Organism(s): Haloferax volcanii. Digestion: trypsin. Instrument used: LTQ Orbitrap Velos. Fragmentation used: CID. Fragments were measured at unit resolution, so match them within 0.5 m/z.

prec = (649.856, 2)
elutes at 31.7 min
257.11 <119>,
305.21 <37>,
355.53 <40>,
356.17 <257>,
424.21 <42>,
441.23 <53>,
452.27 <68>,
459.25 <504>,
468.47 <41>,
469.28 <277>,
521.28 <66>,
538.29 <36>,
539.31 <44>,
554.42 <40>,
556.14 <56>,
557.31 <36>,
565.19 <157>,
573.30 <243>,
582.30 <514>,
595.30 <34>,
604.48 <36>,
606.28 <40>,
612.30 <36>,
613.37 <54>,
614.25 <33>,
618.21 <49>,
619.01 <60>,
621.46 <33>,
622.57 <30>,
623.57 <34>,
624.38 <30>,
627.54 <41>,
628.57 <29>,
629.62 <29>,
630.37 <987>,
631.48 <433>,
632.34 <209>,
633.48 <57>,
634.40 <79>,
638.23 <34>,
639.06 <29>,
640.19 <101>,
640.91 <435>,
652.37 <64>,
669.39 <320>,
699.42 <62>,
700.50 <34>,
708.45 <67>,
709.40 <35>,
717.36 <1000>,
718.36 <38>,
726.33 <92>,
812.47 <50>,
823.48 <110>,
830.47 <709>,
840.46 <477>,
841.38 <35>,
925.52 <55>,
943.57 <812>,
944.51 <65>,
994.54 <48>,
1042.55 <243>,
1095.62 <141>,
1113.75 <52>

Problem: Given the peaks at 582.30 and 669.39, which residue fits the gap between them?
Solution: Delta = 87.09; match: serine (S) (residue mass 87.03).

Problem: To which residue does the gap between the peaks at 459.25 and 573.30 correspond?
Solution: Observed difference: 114.05. Matching residue: asparagine (N). Residue mass: 114.04.

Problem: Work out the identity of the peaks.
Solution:
257.11,b3
305.21,y3
356.17,b4
452.27,b5-17
459.25,y5
469.28,b5
554.42,a6
565.19,b6-17
573.30,y6
582.30,b6
612.30,y7-18
613.37,y7-17
630.37,y7
631.48,y7 iso1
640.91,prec-18(2+)
652.37,b7-17
669.39,b7
699.42,y8-18
700.50,y8-18 iso1
708.45,b8-18
717.36,y8
718.36,y8 iso1
726.33,b8
823.48,b9-17
830.47,y9
840.46,b9
841.38,b9 iso1
925.52,y10-18
943.57,y10
944.51,y10 iso1
994.54,b11
1042.55,y11
1095.62,b12
1113.75,y12

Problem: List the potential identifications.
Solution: NAAVLISGNPGTGK
Probability: 0.99

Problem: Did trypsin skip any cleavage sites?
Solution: Count: 0.

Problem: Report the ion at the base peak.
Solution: That's y8 at m/z 717.36, in other words the last 8 residues (SGNPGTGK), charge 1+.

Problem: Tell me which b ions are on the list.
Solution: b3, b4, b5, b6, b7, b8, b9, b11 and b12.